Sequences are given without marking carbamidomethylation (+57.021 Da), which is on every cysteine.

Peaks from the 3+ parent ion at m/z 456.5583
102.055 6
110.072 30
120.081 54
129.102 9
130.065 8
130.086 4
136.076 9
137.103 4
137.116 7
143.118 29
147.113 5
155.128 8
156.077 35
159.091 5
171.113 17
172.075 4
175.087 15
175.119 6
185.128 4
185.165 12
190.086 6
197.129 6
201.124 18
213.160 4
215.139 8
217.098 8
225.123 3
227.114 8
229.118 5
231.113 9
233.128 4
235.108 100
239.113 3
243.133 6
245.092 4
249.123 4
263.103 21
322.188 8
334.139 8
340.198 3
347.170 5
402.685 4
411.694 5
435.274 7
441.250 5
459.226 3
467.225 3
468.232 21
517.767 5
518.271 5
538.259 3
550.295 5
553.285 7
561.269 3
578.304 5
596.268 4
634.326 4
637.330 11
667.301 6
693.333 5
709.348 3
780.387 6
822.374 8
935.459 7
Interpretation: DFAVLEDHTLAH [99%]
PTMs: none
Calculated monoisotopic mass: 1366.6517 Da
Backbone bonds with an ion: 10 of 11
Annotation: 235.108 is a(2), 120.081 is imm. F, 156.077 is y(1), 110.072 is imm. H, 143.118 is internal AV-CO, 263.103 is b(2), 468.232 is y(8)^2+, 171.113 is internal AV, 185.165 is internal VL-CO, 822.374 is y(7), 227.114 is y(2), 215.139 is internal TL, 322.188 is y(3)-H2O, 334.139 is b(3), 553.285 is y(10)^2+, 935.459 is y(8), 197.129 is internal TL-H2O, 102.055 is imm. E, 243.133 is internal LE, 347.170 is y(6)^2+, 518.271 is y(9)^2+ isotope, 693.333 is y(6), 578.304 is y(5), 441.250 is y(4), 411.694 is y(7)^2+, 517.767 is y(9)^2+, 213.160 is internal VL, 185.128 is internal LA, 402.685 is y(7)-H2O^2+, 245.092 is b(2)-H2O, 225.123 is internal LE-H2O, 459.226 is y(8)-H2O^2+, 340.198 is y(3), 239.113 is internal HT, 467.225 is internal DHTL

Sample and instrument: organism=Homo sapiens. Conditions of this sample: material: formalin-fixed paraffin-embedded tumor tissue; clinical group: diffuse large B-cell lymphoma; mixed: patient tumor and super-SILAC cell line standard; extract: tryptic peptides, strong anion exchange fractionation. Ion dissociation was performed by HCD.